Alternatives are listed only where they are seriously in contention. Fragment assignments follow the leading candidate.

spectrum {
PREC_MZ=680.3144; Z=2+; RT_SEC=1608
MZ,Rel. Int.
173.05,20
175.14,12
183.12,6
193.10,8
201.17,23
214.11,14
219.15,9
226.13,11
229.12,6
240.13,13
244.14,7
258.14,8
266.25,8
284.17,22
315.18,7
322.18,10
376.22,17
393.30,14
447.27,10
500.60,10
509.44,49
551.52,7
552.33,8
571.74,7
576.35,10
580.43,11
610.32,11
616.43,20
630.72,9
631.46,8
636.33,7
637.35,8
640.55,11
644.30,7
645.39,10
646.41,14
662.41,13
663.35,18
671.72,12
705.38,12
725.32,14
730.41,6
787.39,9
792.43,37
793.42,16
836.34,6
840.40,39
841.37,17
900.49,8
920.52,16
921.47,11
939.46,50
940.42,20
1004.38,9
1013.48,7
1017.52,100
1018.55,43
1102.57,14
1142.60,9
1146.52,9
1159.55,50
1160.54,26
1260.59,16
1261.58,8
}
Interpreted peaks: 939.46 is y7; 1159.55 is y9; 840.40 is y6; 1160.54 is y9 M+1; 201.17 is b2; 284.17 is y2; 173.05 is a2; 940.42 is y7 M+1; 841.37 is y6 M+1; 1260.59 is y10; 393.30 is a4; 1102.57 is y8; 725.32 is y5; 240.13 is b3-H2O; 610.32 is y4; 580.43 is y9 2+; 447.27 is y3; 1261.58 is y10 M+1; 258.14 is b3; 266.25 is y2-H2O; 183.12 is b2-H2O
Peptide: VTGYVDDYYHK (confidence 99%)
Calculated monoisotopic mass: 1358.6143 Da
Precursor error: -0.0 ppm
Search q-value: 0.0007

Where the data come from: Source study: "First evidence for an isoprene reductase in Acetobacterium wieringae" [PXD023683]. Recorded for this sample: organism: enrichment culture (Acetobacterium wieringae and Comamonas sp.); material: cells; medium: H2/bicarbonate minimal medium; treatment: no isoprene; time: 10 days. Proteins were proteolysed with trypsin. The instrument in this experiment was Orbitrap Fusion Lumos; ions were fragmented by HCD. Fragment tolerance: 0.5 m/z.